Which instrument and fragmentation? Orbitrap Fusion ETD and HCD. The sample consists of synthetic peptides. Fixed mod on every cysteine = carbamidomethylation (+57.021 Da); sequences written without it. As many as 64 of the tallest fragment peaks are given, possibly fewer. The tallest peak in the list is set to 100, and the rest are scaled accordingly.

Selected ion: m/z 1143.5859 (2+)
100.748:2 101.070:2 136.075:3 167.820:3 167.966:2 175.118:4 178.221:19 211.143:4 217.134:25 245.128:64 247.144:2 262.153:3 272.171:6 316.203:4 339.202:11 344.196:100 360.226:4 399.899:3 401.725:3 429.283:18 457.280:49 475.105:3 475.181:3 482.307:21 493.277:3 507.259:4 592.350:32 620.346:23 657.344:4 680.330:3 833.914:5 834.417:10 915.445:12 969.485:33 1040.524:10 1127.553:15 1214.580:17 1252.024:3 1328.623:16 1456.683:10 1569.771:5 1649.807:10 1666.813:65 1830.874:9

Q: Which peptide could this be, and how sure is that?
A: PFVLYPLQNSSAPCTEPLPR (99%)

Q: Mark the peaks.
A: 101.070 (Q immonium), 136.075 (Y immonium), 175.118 (y1), 211.143 (PL internal), 217.134 (a2), 245.128 (b2), 247.144 (FV internal), 272.171 (y2), 316.203 (a3), 339.202 (PLQ internal), 344.196 (b3), 360.226 (FVL internal), 429.283 (a4), 457.280 (b4), 482.307 (y4), 592.350 (a5), 620.346 (b5), 833.914 (y15^2), 834.417 (y15^2 M+1), 915.445 (y16^2), 969.485 (y8), 1040.524 (y9), 1127.553 (y10), 1214.580 (y11), 1328.623 (y12), 1456.683 (y13), 1569.771 (y14), 1649.807 (y15-NH3), 1666.813 (y15)

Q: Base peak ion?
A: m/z 344.196 is labelled b3, which refers to the first 3 residues (PFV), charge 1+.

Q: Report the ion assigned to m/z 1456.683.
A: The identity of the m/z 1456.683 peak is y13: the last 13 residues (QNSSAPCTEPLPR), charge 1+.